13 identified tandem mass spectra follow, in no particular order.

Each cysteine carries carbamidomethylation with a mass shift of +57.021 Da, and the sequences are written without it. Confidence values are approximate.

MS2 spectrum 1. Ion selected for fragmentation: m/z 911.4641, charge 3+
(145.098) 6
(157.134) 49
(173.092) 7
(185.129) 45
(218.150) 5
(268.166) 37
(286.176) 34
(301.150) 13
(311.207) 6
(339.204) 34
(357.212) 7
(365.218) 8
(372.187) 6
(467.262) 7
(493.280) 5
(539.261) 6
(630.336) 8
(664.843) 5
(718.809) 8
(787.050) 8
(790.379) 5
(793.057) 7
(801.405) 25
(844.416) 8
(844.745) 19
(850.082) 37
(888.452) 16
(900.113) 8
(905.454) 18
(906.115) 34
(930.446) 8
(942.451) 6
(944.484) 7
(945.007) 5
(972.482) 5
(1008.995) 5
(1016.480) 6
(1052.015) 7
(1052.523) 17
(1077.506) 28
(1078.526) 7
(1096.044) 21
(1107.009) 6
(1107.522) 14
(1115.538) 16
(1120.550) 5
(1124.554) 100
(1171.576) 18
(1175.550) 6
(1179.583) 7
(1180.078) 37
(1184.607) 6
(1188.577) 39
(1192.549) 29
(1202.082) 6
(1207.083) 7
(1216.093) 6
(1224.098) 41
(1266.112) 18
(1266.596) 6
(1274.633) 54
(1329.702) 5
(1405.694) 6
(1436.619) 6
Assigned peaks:
ion	m/z
int. TA-CO	145.098
a2	157.134
int. TA	173.092
b2	185.129
y2	218.150
b3-H2O	268.166
b3	286.176
int. TAQ	301.150
b4-H2O	339.204
b4	357.212
y3	365.218
b5-H2O	467.262
y4	493.280
y9^2	539.261
y5	630.336
b13^2	664.843
y7	801.405
y23^3	850.082
precursor-H2O^3	905.454
y8	930.446
y16^2	944.484
y17^2	1008.995
b20^2	1052.015
y18^2	1052.523
y9	1077.506
y19^2	1096.044
y20-H2O^2	1115.538
b21^2	1120.550
y20^2	1124.554
y21-H2O^2	1179.583
y21-NH3^2	1180.078
y21^2	1188.577
y10	1192.549
y22^2	1224.098
y23-NH3^2	1266.112
y23^2	1274.633
Assignment: ALTAQGSSELRVDLVDFEGNHQFAK (confidence 99%)
Elemental formula: C119H186N34O40
Precursor mass error: +5.1 ppm
Taxon: Homo sapiens
Measured neutral mass: 2731.370 Da

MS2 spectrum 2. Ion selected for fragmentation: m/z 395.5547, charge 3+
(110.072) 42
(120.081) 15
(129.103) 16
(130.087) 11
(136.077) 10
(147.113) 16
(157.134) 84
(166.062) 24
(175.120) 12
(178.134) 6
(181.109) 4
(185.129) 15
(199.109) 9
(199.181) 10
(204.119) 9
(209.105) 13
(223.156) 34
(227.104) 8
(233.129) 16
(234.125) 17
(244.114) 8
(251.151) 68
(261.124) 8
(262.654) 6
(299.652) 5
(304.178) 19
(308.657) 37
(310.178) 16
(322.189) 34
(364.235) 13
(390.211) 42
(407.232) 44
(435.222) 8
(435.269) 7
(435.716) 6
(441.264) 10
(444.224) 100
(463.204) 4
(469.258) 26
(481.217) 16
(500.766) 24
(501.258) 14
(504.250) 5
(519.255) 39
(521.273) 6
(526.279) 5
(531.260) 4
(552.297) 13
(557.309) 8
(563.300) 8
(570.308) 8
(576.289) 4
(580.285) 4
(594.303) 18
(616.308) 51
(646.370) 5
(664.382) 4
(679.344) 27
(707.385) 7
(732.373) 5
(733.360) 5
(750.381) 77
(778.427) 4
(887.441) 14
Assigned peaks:
ion	m/z
Imm-H	110.072
y1-H2O	129.103
y1-NH3	130.087
Imm-Y	136.077
y1	147.113
a2	157.134
int. HA-CO	181.109
b2	185.129
y3^2	204.119
int. HA	209.105
int. IH-CO	223.156
int. PY-CO	233.129
int. IH	251.151
int. PY	261.124
y2	310.178
int. IHA	322.189
int. LIH	364.235
y3	407.232
y8-H2O^2	435.222
b4	435.269
y8-NH3^2	435.716
y8^2	444.224
y9^2	500.766
y4-NH3	504.250
y4	521.273
y10^2	557.309
b7-H2O	646.370
b7	664.382
y6	679.344
y7-H2O	732.373
y7-NH3	733.360
y7	750.381
b8	778.427
y8	887.441
Assignment: ALIHAGTNPYK (confidence 99%)
Elemental formula: C54H85N15O15
Precursor mass error: +6.2 ppm
Taxon: Homo sapiens
Measured neutral mass: 1183.642 Da

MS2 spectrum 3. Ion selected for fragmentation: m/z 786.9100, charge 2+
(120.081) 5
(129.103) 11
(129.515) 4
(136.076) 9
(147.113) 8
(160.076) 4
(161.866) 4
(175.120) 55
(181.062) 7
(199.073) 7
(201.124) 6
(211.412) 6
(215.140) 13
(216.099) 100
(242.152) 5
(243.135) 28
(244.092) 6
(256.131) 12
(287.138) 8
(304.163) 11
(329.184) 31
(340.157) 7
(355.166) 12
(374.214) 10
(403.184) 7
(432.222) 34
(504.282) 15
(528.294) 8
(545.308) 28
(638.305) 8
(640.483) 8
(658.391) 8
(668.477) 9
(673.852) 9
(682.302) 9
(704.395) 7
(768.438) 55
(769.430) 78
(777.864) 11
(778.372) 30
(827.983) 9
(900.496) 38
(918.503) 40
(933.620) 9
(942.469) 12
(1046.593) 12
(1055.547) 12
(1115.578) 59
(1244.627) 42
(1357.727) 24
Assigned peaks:
ion	m/z
y1	175.120
b2-NH3	199.073
int. LE-CO	215.140
b2	216.099
int. QL	242.152
int. LE	243.135
y2-NH3	287.138
y2	304.163
b3	329.184
y3	432.222
y4	545.308
y5	658.391
y6-H2O	768.438
y6-NH3	769.430
y7	900.496
y9	1115.578
y10	1244.627
y11	1357.727
Assignment: SQLESQNQLLQER (confidence 99%)
Elemental formula: C64H109N21O25
Precursor mass error: +9.6 ppm
Taxon: Homo sapiens
Measured neutral mass: 1571.805 Da

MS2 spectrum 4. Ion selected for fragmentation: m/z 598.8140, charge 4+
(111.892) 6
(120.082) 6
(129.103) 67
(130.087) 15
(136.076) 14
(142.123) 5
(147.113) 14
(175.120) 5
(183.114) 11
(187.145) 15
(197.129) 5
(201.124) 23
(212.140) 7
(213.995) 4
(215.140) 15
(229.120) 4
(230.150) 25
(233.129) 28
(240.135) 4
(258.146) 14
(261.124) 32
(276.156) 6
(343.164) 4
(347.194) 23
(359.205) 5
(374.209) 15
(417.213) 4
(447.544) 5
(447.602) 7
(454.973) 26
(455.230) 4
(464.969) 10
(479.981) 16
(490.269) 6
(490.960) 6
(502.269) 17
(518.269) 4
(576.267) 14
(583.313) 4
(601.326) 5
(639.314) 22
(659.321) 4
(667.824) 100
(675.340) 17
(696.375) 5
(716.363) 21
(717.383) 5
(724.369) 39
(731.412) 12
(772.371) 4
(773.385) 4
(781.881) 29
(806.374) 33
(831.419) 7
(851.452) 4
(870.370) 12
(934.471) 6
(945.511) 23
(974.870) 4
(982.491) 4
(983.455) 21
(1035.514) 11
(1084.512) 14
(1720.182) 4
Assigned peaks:
ion	m/z
Imm-F	120.082
Imm-Y	136.076
b2-H2O	212.140
b2	230.150
int. TFAP	417.213
b4	490.269
y9^2	518.269
y12^2	639.314
y13-NH3^2	659.321
y13^2	667.824
int. PYIQVD	716.363
y14^2	724.369
b6	731.412
y15-NH3^2	773.385
y15^2	781.881
y16^2	831.419
y8	934.471
b8	945.511
Assignment: TKPYIQVDIGGGQTKTFAPEEI (confidence 90%)
Elemental formula: C108H170N26O35
Precursor mass error: -2.2 ppm
Taxon: Homo sapiens
Measured neutral mass: 2391.227 Da

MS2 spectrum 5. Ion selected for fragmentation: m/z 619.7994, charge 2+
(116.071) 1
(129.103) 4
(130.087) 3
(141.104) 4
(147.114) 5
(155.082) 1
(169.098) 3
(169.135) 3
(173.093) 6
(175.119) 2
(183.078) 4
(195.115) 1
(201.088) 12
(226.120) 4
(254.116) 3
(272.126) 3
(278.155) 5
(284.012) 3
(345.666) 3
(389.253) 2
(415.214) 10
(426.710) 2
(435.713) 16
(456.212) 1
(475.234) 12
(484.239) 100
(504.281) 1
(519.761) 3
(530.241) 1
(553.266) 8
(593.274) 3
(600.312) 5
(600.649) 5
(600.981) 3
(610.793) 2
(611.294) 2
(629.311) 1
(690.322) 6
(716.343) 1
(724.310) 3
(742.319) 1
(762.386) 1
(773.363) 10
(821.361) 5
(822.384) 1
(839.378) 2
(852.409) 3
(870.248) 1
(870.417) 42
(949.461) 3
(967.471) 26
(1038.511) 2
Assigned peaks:
ion	m/z
y1-H2O	129.103
y1-NH3	130.087
int. AP-CO	141.104
y1	147.114
int. PG	155.082
int. AP	169.098
a2	173.093
b2-H2O	183.078
int. PP	195.115
b2	201.088
b3-H2O	254.116
b3	272.126
y2	278.155
y3	415.214
y8-H2O^2	426.710
y8^2	435.713
int. PGSVD	456.212
y9-H2O^2	475.234
y9^2	484.239
y10^2	519.761
y4	530.241
int. PPGSVD	553.266
int. PGSVDH	593.274
precursor-H2O^2	610.793
precursor-H2O^2 M+1	611.294
y5	629.311
y6	716.343
y7	773.363
y8-H2O	852.409
y8	870.417
y9-H2O	949.461
y9	967.471
y10	1038.511
Assignment: EAAPPGSVDHMK (confidence 99%)
Elemental formula: C52H83N15O18S
Precursor mass error: +6.6 ppm
Taxon: Homo sapiens
Measured neutral mass: 1237.584 Da

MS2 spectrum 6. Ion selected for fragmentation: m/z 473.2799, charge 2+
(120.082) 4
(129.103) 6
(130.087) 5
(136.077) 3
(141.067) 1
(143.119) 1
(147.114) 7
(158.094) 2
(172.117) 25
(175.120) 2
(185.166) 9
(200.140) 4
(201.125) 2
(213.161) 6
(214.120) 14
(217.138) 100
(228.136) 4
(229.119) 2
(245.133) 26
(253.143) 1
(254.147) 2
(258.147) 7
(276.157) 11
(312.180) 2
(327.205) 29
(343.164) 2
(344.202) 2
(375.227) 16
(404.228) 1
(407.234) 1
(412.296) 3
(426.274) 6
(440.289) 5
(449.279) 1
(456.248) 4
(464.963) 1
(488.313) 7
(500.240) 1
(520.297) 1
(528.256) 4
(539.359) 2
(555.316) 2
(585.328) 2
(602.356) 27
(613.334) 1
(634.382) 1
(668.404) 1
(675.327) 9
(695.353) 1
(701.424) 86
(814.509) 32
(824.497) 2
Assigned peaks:
ion	m/z
y1-H2O	129.103
y1-NH3	130.087
y1	147.114
int. LV-CO	185.166
int. NI-CO	200.140
int. VE-CO	201.125
int. LV	213.161
int. VN	214.120
a2	217.138
int. NI	228.136
int. VE	229.119
b2	245.133
y2-H2O	258.147
y2	276.157
int. LVN	327.205
b3	344.202
y3	375.227
int. VNIV	426.274
int. LVNI	440.289
int. NIVE	456.248
y4	488.313
y5-NH3	585.328
y5	602.356
y6	701.424
y7	814.509
Assignment: MLVNIVEK (confidence 99%)
Elemental formula: C42H76N10O12S
Precursor mass error: +9.3 ppm
Taxon: Homo sapiens
Measured neutral mass: 944.545 Da

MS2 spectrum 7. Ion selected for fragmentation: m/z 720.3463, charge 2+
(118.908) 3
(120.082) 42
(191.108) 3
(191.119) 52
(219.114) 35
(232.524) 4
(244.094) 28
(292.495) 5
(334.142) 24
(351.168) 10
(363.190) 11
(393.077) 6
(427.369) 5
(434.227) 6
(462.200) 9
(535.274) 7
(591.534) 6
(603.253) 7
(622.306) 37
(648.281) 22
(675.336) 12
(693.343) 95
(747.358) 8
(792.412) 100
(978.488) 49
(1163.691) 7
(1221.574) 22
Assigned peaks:
ion	m/z
Imm-F	120.082
a2	191.119
b2	219.114
int. DQ	244.094
b3	334.142
y3	363.190
y4	434.227
b4	462.200
y5	535.274
y6	622.306
b5	648.281
y7-H2O	675.336
y7	693.343
y8	792.412
y9	978.488
y11	1221.574
Assignment: AFDQWVASTASEK (confidence 99%)
Elemental formula: C64H94N16O22
Precursor mass error: +3.6 ppm
Taxon: Homo sapiens
Measured neutral mass: 1438.678 Da

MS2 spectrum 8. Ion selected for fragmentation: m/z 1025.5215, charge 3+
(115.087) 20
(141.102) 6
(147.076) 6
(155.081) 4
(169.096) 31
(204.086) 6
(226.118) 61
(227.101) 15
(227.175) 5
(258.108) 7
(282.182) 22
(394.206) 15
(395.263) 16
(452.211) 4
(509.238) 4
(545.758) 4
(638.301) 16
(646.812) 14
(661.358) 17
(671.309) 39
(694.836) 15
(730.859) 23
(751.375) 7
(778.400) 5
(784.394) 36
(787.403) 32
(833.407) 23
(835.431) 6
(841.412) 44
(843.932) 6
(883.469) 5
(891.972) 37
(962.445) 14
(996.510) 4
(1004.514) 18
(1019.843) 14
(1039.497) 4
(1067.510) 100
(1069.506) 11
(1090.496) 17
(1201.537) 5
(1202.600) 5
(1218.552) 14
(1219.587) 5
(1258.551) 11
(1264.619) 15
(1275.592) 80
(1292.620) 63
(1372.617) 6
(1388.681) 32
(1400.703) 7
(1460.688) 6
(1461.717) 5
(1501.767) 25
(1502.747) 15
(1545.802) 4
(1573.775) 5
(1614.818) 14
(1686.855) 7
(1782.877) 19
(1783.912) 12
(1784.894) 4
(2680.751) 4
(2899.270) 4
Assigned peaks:
ion	m/z
int. PA-CO	141.102
y1	147.076
int. GP	155.081
int. PA	169.096
int. PQ	226.118
int. PE	227.101
int. LL	227.175
y2-H2O	258.108
int. PAL	282.182
int. PQPA	394.206
int. PALL	395.263
int. PEPQ	452.211
y9^2	545.758
y11^2	638.301
b12^2	646.812
y5	661.358
b6	671.309
y12^2	694.836
b14^2	730.859
y13^2	751.375
b15-H2O^2	778.400
b7	784.394
b15^2	787.403
y7	833.407
b16-NH3^2	835.431
b8	841.412
b16^2	843.932
y16-NH3^2	883.469
y16^2	891.972
y8	962.445
y18^2	1004.514
precursor-NH3^3	1019.843
b10	1067.510
y9	1090.496
y10-NH3	1201.537
y10	1218.552
y11-NH3	1258.551
a12	1264.619
y11	1275.592
b12	1292.620
y12	1388.681
b14	1460.688
y13	1501.767
a15	1545.802
b15	1573.775
y14	1614.818
b16	1686.855
Assignment: AREAQDLGPEPQPALLLGQQEGDRTKEQ (confidence 99%)
Elemental formula: C129H212N40O47
Precursor mass error: -0.1 ppm
Taxon: Homo sapiens
Measured neutral mass: 3073.543 Da

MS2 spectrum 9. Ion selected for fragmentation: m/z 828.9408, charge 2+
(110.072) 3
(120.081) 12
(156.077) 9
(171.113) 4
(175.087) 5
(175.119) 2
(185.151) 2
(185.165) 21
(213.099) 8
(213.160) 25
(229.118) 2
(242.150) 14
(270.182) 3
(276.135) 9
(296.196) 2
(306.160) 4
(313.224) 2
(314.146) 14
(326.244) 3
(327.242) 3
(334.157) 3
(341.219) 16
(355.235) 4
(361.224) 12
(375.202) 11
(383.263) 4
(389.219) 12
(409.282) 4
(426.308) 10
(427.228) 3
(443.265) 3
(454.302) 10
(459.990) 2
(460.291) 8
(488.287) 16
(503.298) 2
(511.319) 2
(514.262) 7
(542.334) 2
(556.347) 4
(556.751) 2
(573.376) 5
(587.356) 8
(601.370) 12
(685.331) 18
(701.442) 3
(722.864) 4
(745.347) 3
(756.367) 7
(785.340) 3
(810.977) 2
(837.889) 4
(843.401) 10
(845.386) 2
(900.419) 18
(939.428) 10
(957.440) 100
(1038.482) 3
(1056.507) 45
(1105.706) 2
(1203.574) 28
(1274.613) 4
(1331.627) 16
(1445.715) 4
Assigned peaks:
ion	m/z
Imm-H	110.072
Imm-F	120.081
y1	156.077
int. LG	171.113
a2	185.165
y2	213.099
b2	213.160
int. LGA	242.150
int. VLG	270.182
int. GAF	276.135
y3	314.146
b3	326.244
int. VLGA	341.219
int. GAFV	375.202
b4	383.263
int. LGAF	389.219
a5	426.308
y4	427.228
b5	454.302
y5	514.262
a6	573.376
b6	601.370
y7	685.331
y16^2	722.864
y8	756.367
y9	843.401
y10	900.419
y11-H2O	939.428
y11	957.440
y12	1056.507
y13	1203.574
y14	1274.613
y15	1331.627
Assignment: LVLGAFVGGSAGNSLTGH (confidence 99%)
Elemental formula: C73H117N21O23
Precursor mass error: +2.4 ppm
Taxon: Homo sapiens
Measured neutral mass: 1655.867 Da

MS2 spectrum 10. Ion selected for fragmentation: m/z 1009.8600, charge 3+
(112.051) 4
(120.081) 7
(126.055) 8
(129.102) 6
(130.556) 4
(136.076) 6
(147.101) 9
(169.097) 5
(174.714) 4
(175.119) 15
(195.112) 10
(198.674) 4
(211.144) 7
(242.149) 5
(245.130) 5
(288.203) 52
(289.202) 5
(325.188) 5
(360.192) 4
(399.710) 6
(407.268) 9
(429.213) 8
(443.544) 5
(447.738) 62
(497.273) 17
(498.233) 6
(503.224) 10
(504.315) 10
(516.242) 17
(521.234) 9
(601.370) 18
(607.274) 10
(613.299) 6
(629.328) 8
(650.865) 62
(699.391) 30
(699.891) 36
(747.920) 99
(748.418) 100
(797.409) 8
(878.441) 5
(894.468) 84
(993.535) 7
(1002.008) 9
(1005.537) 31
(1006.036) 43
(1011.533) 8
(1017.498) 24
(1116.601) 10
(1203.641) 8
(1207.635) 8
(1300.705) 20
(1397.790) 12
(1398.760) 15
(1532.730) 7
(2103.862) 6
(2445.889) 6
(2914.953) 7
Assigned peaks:
ion	m/z
Imm-F	120.081
int. AP	169.097
y1	175.119
int. PP	195.112
int. PI	211.144
y2	288.203
int. PPLV	407.268
int. PPSF	429.213
y8^2	447.738
y9^2	497.273
int. PPPLV	504.315
int. PPSFS	516.242
int. PPPPLV	601.370
int. PPAPED	607.274
int. PPSFSP	613.299
y5	629.328
y12^2	650.865
y13^2	699.391
y13^2 M+1	699.891
y14^2	747.920
y14^2 M+1	748.418
y7	797.409
y8	894.468
y9	993.535
y19^2	1005.537
y19^2 M+1	1006.036
y13	1397.790
Assignment: (+42.01)-SGSFAPISQTPPSFSPPPPLVPPAPEDLR (confidence 90%)
Elemental formula: C140H211N33O42
Precursor mass error: +6.3 ppm
Taxon: Homo sapiens
Measured neutral mass: 3026.558 Da

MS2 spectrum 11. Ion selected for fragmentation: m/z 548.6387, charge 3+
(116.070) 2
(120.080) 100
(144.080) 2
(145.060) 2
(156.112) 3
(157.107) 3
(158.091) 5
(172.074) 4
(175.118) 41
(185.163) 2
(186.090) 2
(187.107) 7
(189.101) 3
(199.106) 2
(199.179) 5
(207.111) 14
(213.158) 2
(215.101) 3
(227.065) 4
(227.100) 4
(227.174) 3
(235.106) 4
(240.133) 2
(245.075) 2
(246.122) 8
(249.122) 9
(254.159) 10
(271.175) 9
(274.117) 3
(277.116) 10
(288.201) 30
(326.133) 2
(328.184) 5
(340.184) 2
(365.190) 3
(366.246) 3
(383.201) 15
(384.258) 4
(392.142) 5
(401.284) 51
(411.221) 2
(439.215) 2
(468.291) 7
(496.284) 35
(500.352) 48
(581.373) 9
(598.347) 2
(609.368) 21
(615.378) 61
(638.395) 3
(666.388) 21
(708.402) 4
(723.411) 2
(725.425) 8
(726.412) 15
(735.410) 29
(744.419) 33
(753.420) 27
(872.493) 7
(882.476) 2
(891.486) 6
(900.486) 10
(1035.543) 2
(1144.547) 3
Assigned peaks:
ion	m/z
Imm-F	120.080
int. GS	145.060
y1-H2O	157.107
y1-NH3	158.091
y1	175.118
int. VL-CO	185.163
int. DV-CO	187.107
int. PE-CO	199.106
int. LL-CO	199.179
int. SF-CO	207.111
int. VL	213.158
int. DV	215.101
int. ED-H2O	227.065
int. PE	227.100
int. LL	227.174
int. SF	235.106
b4-NH3^2	240.133
int. ED	245.075
int. FE-CO	249.122
b2	254.159
y2-NH3	271.175
int. FE	277.116
y2	288.201
int. DVL	328.184
int. PEL	340.184
b3-H2O	365.190
b3	383.201
y3-NH3	384.258
int. FED	392.142
y3	401.284
a4	468.291
b4	496.284
y4	500.352
a5	581.373
y5-NH3	598.347
b5	609.368
y5	615.378
a6	638.395
b6	666.388
a7	725.425
y6-H2O	726.412
y6	744.419
b7	753.420
a8	872.493
b8-H2O	882.476
y7	891.486
b8	900.486
y9	1035.543
b10	1144.547
Assignment: RPELLGSFEDVLIR (confidence 99%)
Elemental formula: C74H122N20O22
Precursor mass error: -6.1 ppm
Taxon: Homo sapiens
Measured neutral mass: 1642.894 Da

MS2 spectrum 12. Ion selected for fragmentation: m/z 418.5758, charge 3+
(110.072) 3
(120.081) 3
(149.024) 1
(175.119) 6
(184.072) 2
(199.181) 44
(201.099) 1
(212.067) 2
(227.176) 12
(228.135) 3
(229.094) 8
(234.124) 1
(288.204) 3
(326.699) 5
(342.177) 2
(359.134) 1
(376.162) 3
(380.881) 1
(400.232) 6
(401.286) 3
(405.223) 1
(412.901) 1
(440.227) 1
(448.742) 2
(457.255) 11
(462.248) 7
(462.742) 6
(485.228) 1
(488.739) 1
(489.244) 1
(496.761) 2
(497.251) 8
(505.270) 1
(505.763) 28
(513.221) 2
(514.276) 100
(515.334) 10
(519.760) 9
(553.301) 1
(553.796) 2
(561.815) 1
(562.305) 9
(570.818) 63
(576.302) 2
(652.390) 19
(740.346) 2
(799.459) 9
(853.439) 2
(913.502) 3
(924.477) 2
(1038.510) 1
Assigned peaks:
ion	m/z
Imm-H	110.072
Imm-F	120.081
y1	175.119
a2	199.181
int. NN-CO	201.099
b2	227.176
int. LN	228.135
int. NN	229.094
y2	288.204
y5^2	326.699
int. LNN	342.177
int. NNF	376.162
y9^3	380.881
y6^2	400.232
y3	401.286
precursor-NH3^3	412.901
y7-NH3^2	448.742
y7^2	457.255
int. LNNF	489.244
y8-NH3^2	505.763
int. NNFH	513.221
y8^2	514.276
y4	515.334
y9-NH3^2	562.305
y9^2	570.818
y5	652.390
y6	799.459
b7	853.439
y7	913.502
Assignment: LLNNFHNLLR (confidence 99%)
Elemental formula: C57H92N18O14
Precursor mass error: +1.2 ppm
Taxon: Homo sapiens
Measured neutral mass: 1252.706 Da

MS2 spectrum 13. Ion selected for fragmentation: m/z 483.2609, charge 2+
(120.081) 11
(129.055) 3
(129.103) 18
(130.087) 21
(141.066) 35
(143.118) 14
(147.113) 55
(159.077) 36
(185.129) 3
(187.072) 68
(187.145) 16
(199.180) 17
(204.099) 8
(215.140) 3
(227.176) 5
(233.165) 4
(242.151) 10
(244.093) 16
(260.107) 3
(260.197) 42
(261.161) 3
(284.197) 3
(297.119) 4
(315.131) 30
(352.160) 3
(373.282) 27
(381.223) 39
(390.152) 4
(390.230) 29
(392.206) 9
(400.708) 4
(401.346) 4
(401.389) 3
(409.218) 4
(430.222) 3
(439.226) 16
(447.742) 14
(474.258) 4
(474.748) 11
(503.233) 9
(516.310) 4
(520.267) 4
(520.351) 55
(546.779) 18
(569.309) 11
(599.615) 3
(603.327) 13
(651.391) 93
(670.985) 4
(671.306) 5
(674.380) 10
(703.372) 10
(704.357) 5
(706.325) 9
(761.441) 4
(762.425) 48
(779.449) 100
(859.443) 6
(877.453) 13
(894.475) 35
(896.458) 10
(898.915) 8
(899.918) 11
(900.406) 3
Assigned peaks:
ion	m/z
Imm-F	120.081
y1-H2O	129.103
y1-NH3	130.087
y1	147.113
a2	159.077
b2	187.072
int. LL-CO	199.180
int. LL	227.176
int. FL-CO	233.165
int. DQ	244.093
int. QM	260.107
y2	260.197
int. FL	261.161
b3-H2O	297.119
b3	315.131
y3	373.282
y6^2	390.230
y7-NH3^2	439.226
y7^2	447.742
precursor-H2O^2	474.258
precursor-NH3^2	474.748
y4	520.351
y5	651.391
b6	706.325
y6-NH3	762.425
y6	779.449
y7-NH3	877.453
y7	894.475
Assignment: ADQMFLLK (confidence 99%)
Elemental formula: C44H72N10O12S
Precursor mass error: +2.1 ppm
Taxon: Homo sapiens
Measured neutral mass: 964.507 Da

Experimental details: organism=Homo sapiens. Fragmented using HCD.